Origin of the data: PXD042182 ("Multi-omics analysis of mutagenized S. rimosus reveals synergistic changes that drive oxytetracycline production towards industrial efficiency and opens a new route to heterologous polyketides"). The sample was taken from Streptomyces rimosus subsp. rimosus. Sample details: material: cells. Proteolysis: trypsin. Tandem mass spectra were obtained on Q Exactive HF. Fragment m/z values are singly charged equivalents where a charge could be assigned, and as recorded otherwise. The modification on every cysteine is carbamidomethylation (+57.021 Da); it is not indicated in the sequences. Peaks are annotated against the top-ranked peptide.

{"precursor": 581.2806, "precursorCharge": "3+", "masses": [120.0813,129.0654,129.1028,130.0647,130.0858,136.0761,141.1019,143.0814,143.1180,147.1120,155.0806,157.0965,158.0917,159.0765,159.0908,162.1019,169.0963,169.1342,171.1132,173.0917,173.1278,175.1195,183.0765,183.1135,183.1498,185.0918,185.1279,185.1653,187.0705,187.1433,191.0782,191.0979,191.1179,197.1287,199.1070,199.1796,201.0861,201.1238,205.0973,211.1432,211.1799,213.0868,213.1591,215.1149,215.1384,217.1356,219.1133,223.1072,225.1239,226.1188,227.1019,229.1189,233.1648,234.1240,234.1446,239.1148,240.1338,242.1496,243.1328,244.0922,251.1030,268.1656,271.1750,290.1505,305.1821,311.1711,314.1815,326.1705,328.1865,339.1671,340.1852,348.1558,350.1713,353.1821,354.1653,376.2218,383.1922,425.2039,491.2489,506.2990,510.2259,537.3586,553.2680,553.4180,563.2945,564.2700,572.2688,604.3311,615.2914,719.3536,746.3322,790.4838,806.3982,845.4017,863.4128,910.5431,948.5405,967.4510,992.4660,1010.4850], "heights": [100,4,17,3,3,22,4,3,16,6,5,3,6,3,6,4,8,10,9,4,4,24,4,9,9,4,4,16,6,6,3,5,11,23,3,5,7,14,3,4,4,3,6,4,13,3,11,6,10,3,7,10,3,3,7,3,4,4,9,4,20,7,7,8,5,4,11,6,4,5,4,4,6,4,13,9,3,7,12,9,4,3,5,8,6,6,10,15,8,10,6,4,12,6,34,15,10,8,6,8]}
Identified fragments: imm. F at 120.0813, y9 at 863.4128, y1-H2O at 129.1028, y6 at 604.3311, a2 at 215.1384, b3-H2O at 354.1653, y8 at 806.3982, y5 at 491.2489, b2-H2O at 225.1239, y7 at 719.3536, b5-H2O at 572.2688, y4 at 376.2218, b2 at 243.1328, y10 at 1010.4850, internal AFA at 290.1505, y2 at 234.1446, b4-H2O at 425.2039, y10-H2O at 992.4660, y1 at 147.1120, y9-H2O at 845.4017, y3 at 305.1821, internal EAF at 348.1558, y1-NH3 at 130.0858
Sequence: ELEAFAAFGSDLDAASK (very strong)
Formula: C77H116N18O28; Monoisotopic mass: 1740.8206 Da; Bonds covered: 11 of 16; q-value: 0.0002; Protein match: ATP synthase subunit alpha (atpA, A0ABY3Z0A8)